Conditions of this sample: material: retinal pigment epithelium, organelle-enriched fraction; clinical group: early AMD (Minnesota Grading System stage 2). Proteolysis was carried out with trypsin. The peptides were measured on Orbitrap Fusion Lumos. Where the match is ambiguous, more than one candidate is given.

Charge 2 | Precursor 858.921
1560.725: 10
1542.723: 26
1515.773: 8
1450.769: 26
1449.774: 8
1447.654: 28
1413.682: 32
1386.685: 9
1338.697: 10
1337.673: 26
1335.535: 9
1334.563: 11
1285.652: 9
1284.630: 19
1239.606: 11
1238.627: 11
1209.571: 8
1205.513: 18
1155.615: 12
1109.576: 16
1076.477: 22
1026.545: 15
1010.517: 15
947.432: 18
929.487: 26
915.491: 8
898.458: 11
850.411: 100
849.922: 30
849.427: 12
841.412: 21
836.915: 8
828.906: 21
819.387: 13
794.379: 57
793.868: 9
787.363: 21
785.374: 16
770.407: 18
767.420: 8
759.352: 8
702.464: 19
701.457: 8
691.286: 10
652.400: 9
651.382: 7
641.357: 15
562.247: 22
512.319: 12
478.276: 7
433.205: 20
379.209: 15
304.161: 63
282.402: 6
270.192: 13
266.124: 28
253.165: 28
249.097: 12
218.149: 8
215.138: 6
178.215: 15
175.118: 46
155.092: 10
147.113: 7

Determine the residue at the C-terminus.
R (arginine).

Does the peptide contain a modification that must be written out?
No modification to report.

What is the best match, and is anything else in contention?
LRLEEEQKEEEER
Confidence: confident

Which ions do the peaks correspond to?
y1+ (175.118); b2-NH3+ (253.165); b2+ (270.192); y2+ (304.161); y3+ (433.205); b4+ (512.319); y4+ (562.247); b5+ (641.357); y5+ (691.286); b6+ (770.407); y12-NH3++ (793.868); y6+ (819.387); parent-H2O++ (849.922); parent-NH3++ (850.411); b7+ (898.458); y7+ (947.432); b8+ (1026.545); y8+ (1076.477); b9+ (1155.615); y9+ (1205.513); b10+ (1284.630); y10+ (1334.563); b11+ (1413.682); y11+ (1447.654); b12+ (1542.723)

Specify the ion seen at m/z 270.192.
The identity of the m/z 270.192 peak is b2+: the first 2 residues (LR), charge 1+.

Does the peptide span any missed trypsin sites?
missed=2; after R2 and K8.